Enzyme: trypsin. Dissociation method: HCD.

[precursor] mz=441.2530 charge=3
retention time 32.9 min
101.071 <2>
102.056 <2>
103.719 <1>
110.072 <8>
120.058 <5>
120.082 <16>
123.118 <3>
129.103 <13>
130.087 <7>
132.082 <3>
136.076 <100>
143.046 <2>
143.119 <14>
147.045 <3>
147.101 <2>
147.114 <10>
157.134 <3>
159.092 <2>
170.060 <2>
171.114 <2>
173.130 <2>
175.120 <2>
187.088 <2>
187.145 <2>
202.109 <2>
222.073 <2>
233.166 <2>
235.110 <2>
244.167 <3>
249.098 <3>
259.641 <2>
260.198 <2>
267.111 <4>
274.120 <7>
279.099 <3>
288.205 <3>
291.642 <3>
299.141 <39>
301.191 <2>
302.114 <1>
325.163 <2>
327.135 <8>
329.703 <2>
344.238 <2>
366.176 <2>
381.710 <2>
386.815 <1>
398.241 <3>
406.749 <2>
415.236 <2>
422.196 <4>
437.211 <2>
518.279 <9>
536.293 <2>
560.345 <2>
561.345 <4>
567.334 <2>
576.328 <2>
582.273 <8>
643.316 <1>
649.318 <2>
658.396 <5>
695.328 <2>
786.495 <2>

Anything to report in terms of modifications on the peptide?
Nope.

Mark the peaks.
y1 +K at 147.11; y2 +L at 260.20; y5 +NVS at 560.35; b3 +FHH at 422.20; b5 +IN at 649.32; b5++ at 325.16; b6++ +L at 381.71; y1-H2O at 129.10; y1-NH3 at 130.09; immonium H at 110.07; immonium F at 120.08

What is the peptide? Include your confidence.
FHHINLNVSLK
Confidence: confident, 99%

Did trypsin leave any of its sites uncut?
Count: 0.

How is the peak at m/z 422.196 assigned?
The peak at m/z 422.196 belongs to b3, i.e. the first 3 residues (FHH), charge 1+.